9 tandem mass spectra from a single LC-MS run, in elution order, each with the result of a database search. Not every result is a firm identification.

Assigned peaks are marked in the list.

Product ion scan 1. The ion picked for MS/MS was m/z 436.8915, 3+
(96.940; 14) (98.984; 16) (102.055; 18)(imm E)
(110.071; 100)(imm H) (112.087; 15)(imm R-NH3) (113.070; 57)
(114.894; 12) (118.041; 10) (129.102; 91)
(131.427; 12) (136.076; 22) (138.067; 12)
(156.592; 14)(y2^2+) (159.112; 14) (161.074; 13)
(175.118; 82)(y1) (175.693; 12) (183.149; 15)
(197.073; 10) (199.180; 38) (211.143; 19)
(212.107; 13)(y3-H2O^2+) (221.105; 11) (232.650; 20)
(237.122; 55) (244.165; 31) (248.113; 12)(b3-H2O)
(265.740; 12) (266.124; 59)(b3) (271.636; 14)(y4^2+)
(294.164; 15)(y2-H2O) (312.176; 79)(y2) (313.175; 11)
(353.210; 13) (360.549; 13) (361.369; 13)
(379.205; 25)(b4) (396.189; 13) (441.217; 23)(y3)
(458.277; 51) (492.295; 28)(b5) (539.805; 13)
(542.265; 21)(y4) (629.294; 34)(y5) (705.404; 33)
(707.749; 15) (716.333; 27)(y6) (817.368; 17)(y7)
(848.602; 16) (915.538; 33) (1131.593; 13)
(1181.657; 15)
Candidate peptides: {"GAHIITSSTEHR": 0.99}
Mass error: -4.2 ppm
Order not shown by the fragments: G1-H3

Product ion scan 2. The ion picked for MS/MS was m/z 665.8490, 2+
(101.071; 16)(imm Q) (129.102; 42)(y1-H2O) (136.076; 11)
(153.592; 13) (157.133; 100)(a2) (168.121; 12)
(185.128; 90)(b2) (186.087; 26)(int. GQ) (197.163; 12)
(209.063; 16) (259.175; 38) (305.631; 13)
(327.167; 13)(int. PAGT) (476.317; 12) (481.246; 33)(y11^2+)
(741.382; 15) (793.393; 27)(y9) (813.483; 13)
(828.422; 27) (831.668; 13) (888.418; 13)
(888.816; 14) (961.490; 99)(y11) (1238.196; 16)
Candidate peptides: {"AIGQPAGTSVSSGAK": 0.60}

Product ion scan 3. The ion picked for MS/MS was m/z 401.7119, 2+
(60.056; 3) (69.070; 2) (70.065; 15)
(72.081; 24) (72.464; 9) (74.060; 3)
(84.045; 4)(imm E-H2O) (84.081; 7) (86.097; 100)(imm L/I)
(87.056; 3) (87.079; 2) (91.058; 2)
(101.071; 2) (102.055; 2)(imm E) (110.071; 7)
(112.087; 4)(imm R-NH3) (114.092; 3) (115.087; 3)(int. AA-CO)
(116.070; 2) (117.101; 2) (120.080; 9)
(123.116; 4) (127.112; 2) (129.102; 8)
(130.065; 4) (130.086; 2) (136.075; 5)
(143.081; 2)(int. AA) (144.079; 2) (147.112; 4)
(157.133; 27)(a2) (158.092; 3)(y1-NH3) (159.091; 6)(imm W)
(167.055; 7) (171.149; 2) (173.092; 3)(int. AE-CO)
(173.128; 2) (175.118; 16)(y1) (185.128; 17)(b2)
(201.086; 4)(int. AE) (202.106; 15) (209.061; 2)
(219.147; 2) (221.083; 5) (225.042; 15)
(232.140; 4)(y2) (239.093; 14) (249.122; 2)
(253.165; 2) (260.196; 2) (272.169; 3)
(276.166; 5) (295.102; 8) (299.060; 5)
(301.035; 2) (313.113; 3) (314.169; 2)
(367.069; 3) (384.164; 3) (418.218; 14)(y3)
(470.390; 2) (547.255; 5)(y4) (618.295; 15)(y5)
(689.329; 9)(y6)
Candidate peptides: {"LAAEWGR": 0.99}
Mass error: -5.1 ppm
Order not shown by the fragments: none

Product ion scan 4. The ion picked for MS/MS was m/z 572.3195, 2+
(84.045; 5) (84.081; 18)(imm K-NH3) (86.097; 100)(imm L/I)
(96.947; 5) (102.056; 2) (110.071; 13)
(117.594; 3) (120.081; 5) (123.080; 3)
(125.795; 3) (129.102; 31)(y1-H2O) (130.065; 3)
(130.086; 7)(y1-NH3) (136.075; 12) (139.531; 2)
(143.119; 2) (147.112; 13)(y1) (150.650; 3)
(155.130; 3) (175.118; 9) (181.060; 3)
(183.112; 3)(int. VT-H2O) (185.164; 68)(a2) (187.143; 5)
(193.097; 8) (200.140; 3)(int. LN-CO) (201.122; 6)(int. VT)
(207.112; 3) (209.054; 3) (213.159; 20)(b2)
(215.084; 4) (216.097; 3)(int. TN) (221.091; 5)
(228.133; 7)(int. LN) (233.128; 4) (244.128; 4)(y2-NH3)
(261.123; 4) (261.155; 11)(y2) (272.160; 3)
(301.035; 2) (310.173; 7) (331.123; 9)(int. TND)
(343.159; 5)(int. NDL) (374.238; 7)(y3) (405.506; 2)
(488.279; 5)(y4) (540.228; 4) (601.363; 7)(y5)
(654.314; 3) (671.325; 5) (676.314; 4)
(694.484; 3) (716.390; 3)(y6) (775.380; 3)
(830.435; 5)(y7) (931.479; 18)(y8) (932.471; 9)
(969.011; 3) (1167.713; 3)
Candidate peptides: {"IVTNDLNLNK": 0.99}
Mass error: -4.4 ppm
Order not shown by the fragments: I1-V2

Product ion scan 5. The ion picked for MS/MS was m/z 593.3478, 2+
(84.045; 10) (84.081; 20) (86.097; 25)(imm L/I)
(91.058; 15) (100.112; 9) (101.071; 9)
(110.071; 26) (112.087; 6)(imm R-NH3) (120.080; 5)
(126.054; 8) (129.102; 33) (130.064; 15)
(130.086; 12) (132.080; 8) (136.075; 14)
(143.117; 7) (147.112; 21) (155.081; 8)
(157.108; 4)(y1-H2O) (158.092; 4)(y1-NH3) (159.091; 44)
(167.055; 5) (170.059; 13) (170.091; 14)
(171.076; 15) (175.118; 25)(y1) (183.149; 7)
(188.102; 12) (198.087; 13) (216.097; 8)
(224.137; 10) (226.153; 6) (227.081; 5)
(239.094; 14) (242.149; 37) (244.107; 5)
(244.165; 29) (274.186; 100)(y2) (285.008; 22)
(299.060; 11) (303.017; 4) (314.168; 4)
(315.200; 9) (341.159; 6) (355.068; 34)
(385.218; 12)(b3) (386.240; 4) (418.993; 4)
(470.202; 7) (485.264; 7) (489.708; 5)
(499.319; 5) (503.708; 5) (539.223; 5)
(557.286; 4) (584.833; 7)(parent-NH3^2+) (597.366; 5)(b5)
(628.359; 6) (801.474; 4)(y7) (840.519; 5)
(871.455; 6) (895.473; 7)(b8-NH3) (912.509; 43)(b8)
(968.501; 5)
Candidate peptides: {"RIDLVISDVR": 0.90}
Mass error: -5.6 ppm
Order not shown by the fragments: R1-D3, L4-V5, I6-D8

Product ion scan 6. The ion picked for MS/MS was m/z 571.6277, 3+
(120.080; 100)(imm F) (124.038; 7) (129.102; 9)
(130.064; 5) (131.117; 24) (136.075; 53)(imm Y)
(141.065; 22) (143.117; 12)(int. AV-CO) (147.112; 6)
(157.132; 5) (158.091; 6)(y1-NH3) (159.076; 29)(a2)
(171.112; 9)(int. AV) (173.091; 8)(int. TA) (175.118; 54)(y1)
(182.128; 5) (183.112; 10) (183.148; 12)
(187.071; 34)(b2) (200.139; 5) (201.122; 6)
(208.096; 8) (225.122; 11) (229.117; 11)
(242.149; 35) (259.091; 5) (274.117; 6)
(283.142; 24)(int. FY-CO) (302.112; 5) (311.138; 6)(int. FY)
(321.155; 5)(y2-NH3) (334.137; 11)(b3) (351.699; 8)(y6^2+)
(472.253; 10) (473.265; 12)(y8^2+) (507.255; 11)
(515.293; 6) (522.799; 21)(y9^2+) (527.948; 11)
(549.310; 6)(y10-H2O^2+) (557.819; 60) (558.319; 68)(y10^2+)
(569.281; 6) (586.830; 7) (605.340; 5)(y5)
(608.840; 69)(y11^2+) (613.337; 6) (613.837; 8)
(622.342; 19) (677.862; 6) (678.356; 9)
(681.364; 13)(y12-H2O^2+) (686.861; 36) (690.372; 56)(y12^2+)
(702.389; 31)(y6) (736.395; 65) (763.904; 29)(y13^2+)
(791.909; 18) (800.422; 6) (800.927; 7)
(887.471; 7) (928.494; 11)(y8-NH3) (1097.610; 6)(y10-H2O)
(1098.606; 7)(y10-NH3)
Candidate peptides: {"GEFYTAVSRPPAVYR": 0.99}
Mass error: -4.0 ppm
Order not shown by the fragments: G1-E2, S8-R9, P11-Y14

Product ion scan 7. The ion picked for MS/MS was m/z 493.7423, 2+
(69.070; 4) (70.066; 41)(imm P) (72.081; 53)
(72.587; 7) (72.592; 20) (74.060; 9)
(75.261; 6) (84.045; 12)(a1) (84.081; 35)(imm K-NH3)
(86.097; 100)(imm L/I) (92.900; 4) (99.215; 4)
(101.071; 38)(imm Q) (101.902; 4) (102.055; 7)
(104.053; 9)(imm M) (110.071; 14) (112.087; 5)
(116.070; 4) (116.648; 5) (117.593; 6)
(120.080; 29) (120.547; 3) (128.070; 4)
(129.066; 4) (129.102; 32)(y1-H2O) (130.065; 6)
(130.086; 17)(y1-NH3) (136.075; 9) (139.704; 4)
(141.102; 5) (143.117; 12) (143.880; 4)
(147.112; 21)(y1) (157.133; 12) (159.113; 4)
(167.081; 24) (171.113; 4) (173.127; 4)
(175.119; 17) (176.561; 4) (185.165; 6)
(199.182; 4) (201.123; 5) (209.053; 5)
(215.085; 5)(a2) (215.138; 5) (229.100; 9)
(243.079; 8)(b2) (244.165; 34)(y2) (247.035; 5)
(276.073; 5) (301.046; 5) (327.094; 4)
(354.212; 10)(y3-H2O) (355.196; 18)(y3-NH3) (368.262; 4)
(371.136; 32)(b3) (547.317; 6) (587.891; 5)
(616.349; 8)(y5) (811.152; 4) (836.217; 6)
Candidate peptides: {"(pyro)-QMQMIQPK": 0.95}
Mass error: -2.5 ppm
Order not shown by the fragments: Q1-M2, M4-Q6

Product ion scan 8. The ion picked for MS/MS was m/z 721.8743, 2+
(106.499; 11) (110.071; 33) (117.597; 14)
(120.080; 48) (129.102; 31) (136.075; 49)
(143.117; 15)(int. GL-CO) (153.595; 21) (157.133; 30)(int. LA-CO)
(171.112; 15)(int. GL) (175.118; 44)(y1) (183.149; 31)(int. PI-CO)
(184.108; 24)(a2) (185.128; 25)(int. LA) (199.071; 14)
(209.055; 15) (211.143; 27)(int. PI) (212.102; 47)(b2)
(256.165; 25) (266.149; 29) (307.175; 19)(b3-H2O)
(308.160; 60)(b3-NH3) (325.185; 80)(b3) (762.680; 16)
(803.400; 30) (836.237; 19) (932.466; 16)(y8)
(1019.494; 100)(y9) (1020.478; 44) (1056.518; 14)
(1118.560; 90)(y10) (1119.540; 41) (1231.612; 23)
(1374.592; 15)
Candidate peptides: {"NPIVSENLC(cam)GLAR": 0.90}
Mass error: -0.5 ppm
Order not shown by the fragments: N1-P2, E6-A12

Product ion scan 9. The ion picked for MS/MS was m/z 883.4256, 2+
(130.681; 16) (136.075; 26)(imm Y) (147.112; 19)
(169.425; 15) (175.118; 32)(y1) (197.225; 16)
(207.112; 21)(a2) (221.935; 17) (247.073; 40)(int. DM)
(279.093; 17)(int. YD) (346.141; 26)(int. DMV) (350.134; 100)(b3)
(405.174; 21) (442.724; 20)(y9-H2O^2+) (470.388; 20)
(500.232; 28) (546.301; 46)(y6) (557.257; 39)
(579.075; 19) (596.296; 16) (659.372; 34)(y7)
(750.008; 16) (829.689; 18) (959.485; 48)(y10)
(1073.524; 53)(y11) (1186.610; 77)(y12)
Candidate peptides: {"AYDMVLNGNEIGGGSIR": 0.90}
Mass error: -5.6 ppm
Order not shown by the fragments: A1-D3, M4-V5, G8-E10, G12-I16

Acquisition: The sample comes from Nitrospira moscoviensis. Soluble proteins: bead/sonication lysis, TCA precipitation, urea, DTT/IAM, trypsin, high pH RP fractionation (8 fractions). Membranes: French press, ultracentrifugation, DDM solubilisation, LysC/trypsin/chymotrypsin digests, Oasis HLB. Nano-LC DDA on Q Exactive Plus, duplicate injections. The protease here was trypsin.